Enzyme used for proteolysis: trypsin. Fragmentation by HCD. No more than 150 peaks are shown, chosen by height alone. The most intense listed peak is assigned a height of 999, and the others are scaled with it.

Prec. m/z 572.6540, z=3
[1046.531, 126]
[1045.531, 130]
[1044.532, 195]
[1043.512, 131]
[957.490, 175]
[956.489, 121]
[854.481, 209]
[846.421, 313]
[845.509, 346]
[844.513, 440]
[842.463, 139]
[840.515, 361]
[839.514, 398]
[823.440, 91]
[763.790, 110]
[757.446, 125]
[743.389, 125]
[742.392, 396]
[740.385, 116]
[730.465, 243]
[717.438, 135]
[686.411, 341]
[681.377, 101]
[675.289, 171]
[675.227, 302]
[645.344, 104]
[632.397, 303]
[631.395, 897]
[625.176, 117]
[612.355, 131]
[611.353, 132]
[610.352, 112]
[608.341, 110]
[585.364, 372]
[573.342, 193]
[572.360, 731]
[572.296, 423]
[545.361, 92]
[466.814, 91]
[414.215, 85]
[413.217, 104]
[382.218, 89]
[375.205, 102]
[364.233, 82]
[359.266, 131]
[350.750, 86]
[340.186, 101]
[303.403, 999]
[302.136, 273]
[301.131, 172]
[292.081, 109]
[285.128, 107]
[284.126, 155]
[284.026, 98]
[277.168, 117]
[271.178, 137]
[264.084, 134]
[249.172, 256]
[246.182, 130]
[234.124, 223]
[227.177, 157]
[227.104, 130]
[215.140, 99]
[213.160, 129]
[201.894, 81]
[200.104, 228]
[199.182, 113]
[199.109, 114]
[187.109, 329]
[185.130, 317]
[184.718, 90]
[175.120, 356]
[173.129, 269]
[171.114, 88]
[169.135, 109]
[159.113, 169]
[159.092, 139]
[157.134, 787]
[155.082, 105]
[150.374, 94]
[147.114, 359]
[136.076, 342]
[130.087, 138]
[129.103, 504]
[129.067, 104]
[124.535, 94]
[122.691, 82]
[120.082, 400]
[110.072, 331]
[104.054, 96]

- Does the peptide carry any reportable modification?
  Yes, namely oxidation on M7.

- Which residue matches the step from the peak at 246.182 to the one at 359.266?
  Gap of 113.084 observed, consistent with residue mass 113.084 for leucine or isoleucine (L/I).

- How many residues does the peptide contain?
  Number of residues: 15.

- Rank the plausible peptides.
  #1 AIYHLTM[+15.9949]LATPELVK: 99%

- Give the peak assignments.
  157.134 [a2], 129.103 [y1-H2O], 585.364 [y5], 147.114 [y1], 136.076 [imm. Y], 686.411 [y6], 110.072 [imm. H], 185.130 [b2], 846.421 [b7], 234.124 [b4-H2O²⁺], 130.087 [y1-NH3], 359.266 [y3], 246.182 [y2], 757.446 [y7], 681.377 [b6-H2O], 340.186 [internal PEL], 104.054 [imm. M], 414.215 [internal IYH]

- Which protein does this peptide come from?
  RH24570p (CG2907, Q8IGG7), residues 130 to 144; the same sequence is also encoded elsewhere (other genes: 1).

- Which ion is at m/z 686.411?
  The ion at m/z 686.411 is y6, corresponding to the last 6 residues (TPELVK), charge 1+.

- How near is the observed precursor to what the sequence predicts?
  theoretical_mz=572.6515; error=+4.3 ppm.

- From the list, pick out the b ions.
  b2 and b7.